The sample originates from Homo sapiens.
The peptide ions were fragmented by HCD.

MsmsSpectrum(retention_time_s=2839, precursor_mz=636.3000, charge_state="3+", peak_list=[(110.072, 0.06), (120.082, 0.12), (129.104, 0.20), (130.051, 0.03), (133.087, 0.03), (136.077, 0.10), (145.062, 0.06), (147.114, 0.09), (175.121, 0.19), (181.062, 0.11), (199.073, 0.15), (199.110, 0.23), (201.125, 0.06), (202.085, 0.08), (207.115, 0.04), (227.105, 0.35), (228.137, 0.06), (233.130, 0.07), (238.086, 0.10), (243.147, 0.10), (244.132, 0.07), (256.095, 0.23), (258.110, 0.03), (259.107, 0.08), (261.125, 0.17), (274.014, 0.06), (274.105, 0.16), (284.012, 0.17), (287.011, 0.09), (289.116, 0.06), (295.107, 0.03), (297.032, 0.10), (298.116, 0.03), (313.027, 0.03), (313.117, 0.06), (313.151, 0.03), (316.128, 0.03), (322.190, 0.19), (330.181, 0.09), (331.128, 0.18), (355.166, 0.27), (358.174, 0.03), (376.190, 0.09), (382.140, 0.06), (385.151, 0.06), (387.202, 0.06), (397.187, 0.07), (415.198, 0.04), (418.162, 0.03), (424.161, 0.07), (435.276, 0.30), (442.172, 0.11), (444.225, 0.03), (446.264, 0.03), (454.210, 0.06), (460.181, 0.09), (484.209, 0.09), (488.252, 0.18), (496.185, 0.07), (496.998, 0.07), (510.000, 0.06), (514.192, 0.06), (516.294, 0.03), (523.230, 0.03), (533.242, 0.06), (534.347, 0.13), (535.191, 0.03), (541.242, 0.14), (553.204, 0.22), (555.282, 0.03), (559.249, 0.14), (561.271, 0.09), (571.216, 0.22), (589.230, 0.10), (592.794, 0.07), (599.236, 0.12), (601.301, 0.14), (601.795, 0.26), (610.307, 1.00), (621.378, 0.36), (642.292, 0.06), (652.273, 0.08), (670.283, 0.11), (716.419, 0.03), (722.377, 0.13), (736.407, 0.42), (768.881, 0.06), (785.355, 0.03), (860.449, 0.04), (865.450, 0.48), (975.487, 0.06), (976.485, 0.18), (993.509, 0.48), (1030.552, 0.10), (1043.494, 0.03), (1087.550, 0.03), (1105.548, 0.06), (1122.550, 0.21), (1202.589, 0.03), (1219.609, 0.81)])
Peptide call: (+42.01)-SSGGSGGGVPEQEDSVLFR (0.99)
Chemical formula: C79H123N23O32; Calculated mass: 1905.8704 Da; Intensity explained: 65%; Backbone bonds with an ion: 15 of 18; Protein match: Survival motor neuron protein (SMN1, Q16637); Position in protein: 4-22; Precursor neutral mass: 1905.878 Da; Order taken from the database: S2-G3
Peak annotations: 175.121 y1+; 322.190 y2+; 435.276 y3+; 534.347 y4+; 621.378 y5+; 736.407 y6+; 865.450 y7+; 993.509 y8+; 1122.550 y9+; 1219.609 y10+; 610.307 y10++; 130.051 b1+; 274.105 b3+; 331.128 b4+; 418.162 b5+; 589.230 b8+; 785.355 b10+; 976.485 y8-NH3+; 488.252 y8-H2O++; 1202.589 y10-NH3+; 601.301 y10-H2O++; 601.795 y10-NH3++; 199.073 b2-H2O+; 256.095 b3-H2O+; 313.117 b4-H2O+; 514.192 b7-H2O+; 571.216 b8-H2O+; 670.283 b9-H2O+; 145.062 int. SG; 199.110 int. PE-CO; 202.085 int. SGG; 227.105 int. PE; 258.110 int. EQ; 259.107 int. GGSG; 289.116 int. SGGS; 355.166 int. PEQ; 484.209 int. PEQE; 599.236 int. PEQED; 120.082 immonium F